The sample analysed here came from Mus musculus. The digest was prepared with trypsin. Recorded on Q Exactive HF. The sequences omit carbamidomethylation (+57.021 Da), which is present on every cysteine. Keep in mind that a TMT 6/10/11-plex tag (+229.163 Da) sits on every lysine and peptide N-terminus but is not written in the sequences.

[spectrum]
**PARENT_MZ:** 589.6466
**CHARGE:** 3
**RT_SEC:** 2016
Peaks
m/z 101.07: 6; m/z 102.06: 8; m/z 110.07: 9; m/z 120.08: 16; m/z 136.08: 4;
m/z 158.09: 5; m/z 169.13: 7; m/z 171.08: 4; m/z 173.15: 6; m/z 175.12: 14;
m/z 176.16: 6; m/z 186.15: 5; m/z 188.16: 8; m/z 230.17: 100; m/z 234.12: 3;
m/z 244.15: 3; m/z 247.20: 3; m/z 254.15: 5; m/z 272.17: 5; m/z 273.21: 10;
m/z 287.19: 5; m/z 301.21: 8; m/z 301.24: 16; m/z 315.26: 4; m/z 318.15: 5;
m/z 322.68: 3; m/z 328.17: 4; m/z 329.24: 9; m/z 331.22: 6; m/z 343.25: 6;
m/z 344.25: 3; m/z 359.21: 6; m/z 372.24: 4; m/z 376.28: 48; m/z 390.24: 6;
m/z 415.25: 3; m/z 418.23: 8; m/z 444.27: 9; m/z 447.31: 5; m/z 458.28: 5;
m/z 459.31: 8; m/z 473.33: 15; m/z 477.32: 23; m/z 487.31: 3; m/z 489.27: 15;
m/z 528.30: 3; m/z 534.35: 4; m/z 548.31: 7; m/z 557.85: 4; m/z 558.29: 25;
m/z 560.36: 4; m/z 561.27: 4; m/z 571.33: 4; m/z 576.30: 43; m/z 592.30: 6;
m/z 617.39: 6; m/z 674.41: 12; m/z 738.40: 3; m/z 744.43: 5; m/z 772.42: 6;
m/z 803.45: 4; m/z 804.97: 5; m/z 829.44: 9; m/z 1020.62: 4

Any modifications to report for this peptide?
Yes, the peptide is modified: oxidation on M12.

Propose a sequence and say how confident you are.
GMASPVGAEGGM(ox)TK
Est. probability: 0.99

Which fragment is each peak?
ion	m/z
imm E	102.06
tag ion	230.17
internal PVG	254.15
b1	287.19
y1	376.28
a2	390.24
b2	418.23
y2-H2O	459.31
y2	477.32
b3	489.27
a4	548.31
b4-H2O	558.29
y3-CH4SO	560.36
b4	576.30
y5-CH4SO	674.41
y5	738.40
a6	744.43
b6	772.42
y6-CH4SO	803.45
b7	829.44

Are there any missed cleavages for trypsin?
Missed sites: 0.

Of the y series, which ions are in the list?
y1, y2 and y5.

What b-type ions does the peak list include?
b1, b2, b3, b4, b6 and b7.

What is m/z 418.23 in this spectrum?
The peak at m/z 418.23 is assigned to b2, which represents the first 2 residues (GM), charge 1+.